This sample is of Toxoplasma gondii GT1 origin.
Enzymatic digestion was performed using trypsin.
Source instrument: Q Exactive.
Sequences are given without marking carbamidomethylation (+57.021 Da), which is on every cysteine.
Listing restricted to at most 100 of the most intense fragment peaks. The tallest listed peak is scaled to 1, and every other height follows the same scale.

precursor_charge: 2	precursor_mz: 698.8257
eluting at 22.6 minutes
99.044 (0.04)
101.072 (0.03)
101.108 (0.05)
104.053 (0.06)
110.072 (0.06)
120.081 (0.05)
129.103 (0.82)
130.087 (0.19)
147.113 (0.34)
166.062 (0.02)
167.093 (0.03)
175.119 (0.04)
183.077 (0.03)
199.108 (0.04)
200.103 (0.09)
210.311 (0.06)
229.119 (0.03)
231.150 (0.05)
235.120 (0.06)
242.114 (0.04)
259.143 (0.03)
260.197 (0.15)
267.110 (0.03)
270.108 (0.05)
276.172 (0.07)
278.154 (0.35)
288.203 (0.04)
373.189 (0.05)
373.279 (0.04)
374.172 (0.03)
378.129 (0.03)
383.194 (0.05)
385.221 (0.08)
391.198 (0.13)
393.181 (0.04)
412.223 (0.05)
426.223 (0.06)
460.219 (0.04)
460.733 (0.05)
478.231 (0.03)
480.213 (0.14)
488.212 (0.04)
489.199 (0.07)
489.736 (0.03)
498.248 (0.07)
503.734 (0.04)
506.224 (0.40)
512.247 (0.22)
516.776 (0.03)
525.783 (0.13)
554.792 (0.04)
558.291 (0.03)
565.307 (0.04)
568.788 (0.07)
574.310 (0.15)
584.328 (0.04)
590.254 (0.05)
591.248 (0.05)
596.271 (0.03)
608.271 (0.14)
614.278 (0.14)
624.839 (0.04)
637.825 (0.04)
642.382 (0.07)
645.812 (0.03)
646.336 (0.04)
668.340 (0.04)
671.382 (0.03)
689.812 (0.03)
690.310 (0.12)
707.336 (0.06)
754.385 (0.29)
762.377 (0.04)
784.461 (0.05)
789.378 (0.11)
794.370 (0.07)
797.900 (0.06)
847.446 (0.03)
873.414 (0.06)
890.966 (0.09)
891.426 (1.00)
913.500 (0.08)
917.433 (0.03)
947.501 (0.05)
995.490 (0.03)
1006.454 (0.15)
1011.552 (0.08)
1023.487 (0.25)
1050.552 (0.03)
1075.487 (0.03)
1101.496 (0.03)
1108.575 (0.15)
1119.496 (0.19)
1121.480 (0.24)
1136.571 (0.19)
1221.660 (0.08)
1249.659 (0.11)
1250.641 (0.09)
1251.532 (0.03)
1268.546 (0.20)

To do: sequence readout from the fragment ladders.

The precursor's neutral mass is 1395.637 Da, given m/z 698.8257 and charge 2+.

y series, read from the C-terminus, beginning at water plus a proton (19.018):
y1 147.113: +128.095 = K
y2 278.154: +131.041 = M
y3 393.181: +115.027 = D
y4 480.213: +87.032 = S
y5 608.271: +128.058 = Q
y6 707.336: +99.065 = V
y7 794.370: +87.034 = S
y8 891.426: +97.056 = P
y9 1006.454: +115.028 = D
y10 1121.480: +115.026 = D
y11 1268.546: +147.066 = F
The gap from the last y ion to the whole peptide (MH+) is 128.10, which corresponds to K

b series from the N-terminal end, starting value H+ (1.007):
b2 276.172: +275.165 = a mass that would fit F + K
b3 391.198: +115.026 = D
b4 506.224: +115.026 = D
b6 690.310: +184.086 = a mass that would fit P + S
b7 789.378: +99.068 = V
b8 917.433: +128.055 = Q
b10 1119.496: +202.063 = a mass that would fit A + M, or D + S
MH+ minus water minus the last b ion: 259.14 = a mass that would fit K + M

Matched peptide: KFDDPSVQSDMK. Calculated mass: 1395.634 Da.

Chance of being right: 0.99
Interpreted peaks:
m/z 101.072: imm(Q)
m/z 101.108: a1+
m/z 104.053: imm(M)
m/z 120.081: imm(F)
m/z 129.103: y1-H2O+
m/z 130.087: y1-NH3+
m/z 147.113: y1+
m/z 259.143: b2-NH3+
m/z 276.172: b2+
m/z 278.154: y2+
m/z 373.189: b3-H2O+
m/z 374.172: b3-NH3+
m/z 378.129: int. FDD
m/z 391.198: b3+
m/z 393.181: y3+
m/z 412.223: int. PSVQ
m/z 478.231: a4+
m/z 480.213: y4+
m/z 488.212: b4-H2O+
m/z 489.199: b4-NH3+
m/z 503.734: y9++
m/z 506.224: b4+
m/z 591.248: y5-NH3+
m/z 608.271: y5+
m/z 614.278: int. PSVQSD
m/z 690.310: b6+
m/z 707.336: y6+
m/z 789.378: b7+
m/z 794.370: y7+
m/z 873.414: y8-H2O+
m/z 891.426: y8+
m/z 917.433: b8+
m/z 1006.454: y9+
m/z 1119.496: b10+
m/z 1121.480: y10+
m/z 1251.532: y11-NH3+
m/z 1268.546: y11+